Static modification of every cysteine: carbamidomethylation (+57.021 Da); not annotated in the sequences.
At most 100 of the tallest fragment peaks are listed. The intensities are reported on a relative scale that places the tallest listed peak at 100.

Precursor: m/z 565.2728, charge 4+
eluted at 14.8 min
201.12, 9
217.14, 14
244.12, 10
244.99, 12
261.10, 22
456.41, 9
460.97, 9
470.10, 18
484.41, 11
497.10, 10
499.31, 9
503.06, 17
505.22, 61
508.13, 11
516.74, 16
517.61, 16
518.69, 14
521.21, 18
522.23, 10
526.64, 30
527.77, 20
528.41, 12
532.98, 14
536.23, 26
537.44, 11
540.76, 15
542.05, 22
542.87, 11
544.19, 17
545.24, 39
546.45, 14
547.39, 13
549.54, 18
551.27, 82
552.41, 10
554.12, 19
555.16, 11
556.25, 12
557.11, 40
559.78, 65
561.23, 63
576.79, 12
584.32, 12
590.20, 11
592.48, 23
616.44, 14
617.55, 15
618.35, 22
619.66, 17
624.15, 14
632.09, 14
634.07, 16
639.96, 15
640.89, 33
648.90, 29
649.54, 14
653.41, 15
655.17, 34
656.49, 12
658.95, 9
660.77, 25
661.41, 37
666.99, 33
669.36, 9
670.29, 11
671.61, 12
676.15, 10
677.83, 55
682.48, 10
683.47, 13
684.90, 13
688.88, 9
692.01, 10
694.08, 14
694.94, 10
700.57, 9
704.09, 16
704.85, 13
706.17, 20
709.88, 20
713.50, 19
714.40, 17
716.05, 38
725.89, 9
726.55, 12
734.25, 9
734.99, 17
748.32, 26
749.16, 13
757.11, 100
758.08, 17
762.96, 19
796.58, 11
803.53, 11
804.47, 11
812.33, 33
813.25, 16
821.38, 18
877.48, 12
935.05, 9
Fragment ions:
261.10  b_2+
505.22  b_4+
526.64  y_9++
584.32  y_10++
616.44  y_5+
618.35  b_5+
648.90  y_11++
666.99  y_17+++
713.50  y_12++
716.05  y_18+++
757.11  y_13++
935.05  y_16++
Suggested sequence: LM(+15.99)EDLQSEEDKGNHQNKVK
Posterior probability: 0.99
Other candidates: none in contention
Mods: oxidation on M2
Elemental formula: C92H152N28O36S
Theoretical neutral mass: 2257.0645 Da
Intensity explained: 20%
Protein match: Myosin-4 (unc-54, P02566)
Observed mass: 2257.062 Da

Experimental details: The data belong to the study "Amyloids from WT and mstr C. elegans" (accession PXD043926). Material from Caenorhabditis elegans was analysed. Young adult worms homogenized in NP-40 lysis buffer, Benzonase-treated; insoluble pellet washed, amyloids recovered in water washes and salted out with 200 mM NaCl; trypsin and chymotrypsin digestion; Orbitrap Fusion Lumos LC-MS/MS. The sample: strain: N2; genotype: wild type; material: whole worms; time: young adult; extract: amyloid enrichment (water-recovered, NaCl-precipitated insoluble fraction). The digesting enzyme was trypsin. Measured on Orbitrap Fusion Lumos (HCD). Low-resolution MS/MS; allow 0.5 m/z on fragment masses.